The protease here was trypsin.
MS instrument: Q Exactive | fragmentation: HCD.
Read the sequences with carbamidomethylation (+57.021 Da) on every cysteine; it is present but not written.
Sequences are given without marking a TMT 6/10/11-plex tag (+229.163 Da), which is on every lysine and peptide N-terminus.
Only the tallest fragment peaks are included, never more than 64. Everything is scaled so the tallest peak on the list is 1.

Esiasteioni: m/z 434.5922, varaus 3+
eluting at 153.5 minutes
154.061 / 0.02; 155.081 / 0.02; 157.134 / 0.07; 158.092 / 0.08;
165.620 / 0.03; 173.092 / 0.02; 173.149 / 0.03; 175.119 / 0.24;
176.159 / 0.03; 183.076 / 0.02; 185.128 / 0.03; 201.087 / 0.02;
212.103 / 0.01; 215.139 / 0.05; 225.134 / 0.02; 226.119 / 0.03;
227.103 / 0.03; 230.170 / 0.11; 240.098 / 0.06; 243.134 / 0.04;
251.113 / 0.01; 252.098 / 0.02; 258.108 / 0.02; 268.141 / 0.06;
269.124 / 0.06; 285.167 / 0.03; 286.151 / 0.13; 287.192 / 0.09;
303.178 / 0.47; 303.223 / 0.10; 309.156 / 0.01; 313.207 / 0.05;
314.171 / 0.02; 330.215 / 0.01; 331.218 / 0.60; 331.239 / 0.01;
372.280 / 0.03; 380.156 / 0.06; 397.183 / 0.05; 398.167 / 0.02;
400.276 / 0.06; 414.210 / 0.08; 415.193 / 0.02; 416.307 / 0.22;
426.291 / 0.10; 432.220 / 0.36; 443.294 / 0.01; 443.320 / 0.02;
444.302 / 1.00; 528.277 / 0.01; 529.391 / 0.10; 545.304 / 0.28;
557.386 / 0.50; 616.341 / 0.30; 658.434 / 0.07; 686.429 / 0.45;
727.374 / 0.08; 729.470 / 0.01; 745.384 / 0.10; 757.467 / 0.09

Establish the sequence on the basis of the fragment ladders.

The precursor has m/z 434.5922 and charge 3+, which gives a neutral mass of 1300.755 Da.

The y-ion series, read from the C-terminus, with a start of 19.018 (water plus a proton):
y1 175.119: +156.101 = R
y2 303.178: +128.059 = Q
y3 432.220: +129.042 = E
y4 545.304: +113.084 = L/I
y5 616.341: +71.037 = A
y6 745.384: +129.043 = E
Spacing between the final y ion and MH+: 556.38 = an unresolved gap

The b-ion series, read from the N-terminus, with a start of 1.007 (one proton):
b1 331.218: +330.211 = T with the terminal +229.16
b2 444.302: +113.084 = L/I
b3 557.386: +113.084 = L/I
b4 686.429: +129.043 = E
b5 757.467: +71.038 = A

The peptide TLLEALEQR is the match, with a theoretical mass of 1300.755 Da. Note that the steps do not separate L from I.

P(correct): 0.99
Assigned peaks: int. AL-CO (157.134); y1-NH3 (158.092); int. EA-CO (173.092); y1 (175.119); int. EA-H2O (183.076); int. AL (185.128); int. EA (201.087); int. LE-CO (215.139); intact tag (230.170); int. EQ-H2O (240.098); int. LE (243.134); int. EQ (258.108); y2-H2O (285.167); y2-NH3 (286.151); y2 (303.178); a1 (303.223); int. LEA (314.171); b1 (331.218); y3-H2O (414.210); y3-NH3 (415.193); a2 (416.307); b2-H2O (426.291); y3 (432.220); b2 (444.302); y4-NH3 (528.277); a3 (529.391); y4 (545.304); b3 (557.386); y5 (616.341); a4 (658.434); b4 (686.429); y6-H2O (727.374); a5 (729.470); y6 (745.384); b5 (757.467)